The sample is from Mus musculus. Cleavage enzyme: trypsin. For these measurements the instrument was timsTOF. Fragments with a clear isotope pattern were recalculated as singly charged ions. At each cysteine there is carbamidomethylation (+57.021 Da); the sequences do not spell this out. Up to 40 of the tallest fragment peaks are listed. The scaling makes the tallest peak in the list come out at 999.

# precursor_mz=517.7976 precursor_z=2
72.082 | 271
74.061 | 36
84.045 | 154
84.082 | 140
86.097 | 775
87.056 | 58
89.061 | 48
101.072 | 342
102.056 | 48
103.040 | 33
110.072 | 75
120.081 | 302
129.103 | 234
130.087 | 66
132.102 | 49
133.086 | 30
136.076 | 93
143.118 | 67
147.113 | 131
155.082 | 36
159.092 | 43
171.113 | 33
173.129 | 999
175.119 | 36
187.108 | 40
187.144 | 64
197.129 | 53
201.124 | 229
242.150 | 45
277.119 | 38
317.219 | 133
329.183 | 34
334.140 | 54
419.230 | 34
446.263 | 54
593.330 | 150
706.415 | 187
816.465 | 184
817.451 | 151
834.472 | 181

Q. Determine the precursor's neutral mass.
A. The m/z less the proton mass (1.00728), all multiplied by 2, is 1033.581 Da.

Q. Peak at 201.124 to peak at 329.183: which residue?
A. The gap equals 128.059 and corresponds to glutamine (Q), which has a residue mass of 128.059.

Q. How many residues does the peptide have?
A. It has 9 residues.

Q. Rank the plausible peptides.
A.
* SLQLFEGLK (confidence 0.99)

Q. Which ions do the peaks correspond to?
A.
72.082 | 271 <unassigned>
74.061 | 36 <unassigned>
84.045 | 154 <imm(E-H2O)>
84.082 | 140 <imm(K-NH3)>
86.097 | 775 <imm(L/I)>
87.056 | 58 <unassigned>
89.061 | 48 <unassigned>
101.072 | 342 <imm(Q)>
102.056 | 48 <imm(E)>
103.040 | 33 <unassigned>
110.072 | 75 <unassigned>
120.081 | 302 <imm(F)>
129.103 | 234 <y1-H2O>
130.087 | 66 <y1-NH3>
132.102 | 49 <unassigned>
133.086 | 30 <unassigned>
136.076 | 93 <unassigned>
143.118 | 67 <int GL-CO>
147.113 | 131 <y1>
155.082 | 36 <unassigned>
159.092 | 43 <unassigned>
171.113 | 33 <int GL>
173.129 | 999 <a2>
175.119 | 36 <unassigned>
187.108 | 40 <unassigned>
187.144 | 64 <unassigned>
197.129 | 53 <unassigned>
201.124 | 229 <b2>
242.150 | 45 <int LQ>
277.119 | 38 <int FE>
317.219 | 133 <y3>
329.183 | 34 <b3>
334.140 | 54 <int FEG>
419.230 | 34 <unassigned>
446.263 | 54 <y4>
593.330 | 150 <y5>
706.415 | 187 <y6>
816.465 | 184 <y7-H2O>
817.451 | 151 <y7-NH3>
834.472 | 181 <y7>

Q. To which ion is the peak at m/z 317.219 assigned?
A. The ion y3 accounts for m/z 317.219: the last 3 residues (GLK), charge 1+.

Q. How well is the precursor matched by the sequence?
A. The m/z should be 517.7977 in theory, so the error is -0.1 ppm.

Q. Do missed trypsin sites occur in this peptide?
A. No missed sites.

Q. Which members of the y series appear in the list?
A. y1, y3, y4, y5, y6 and y7.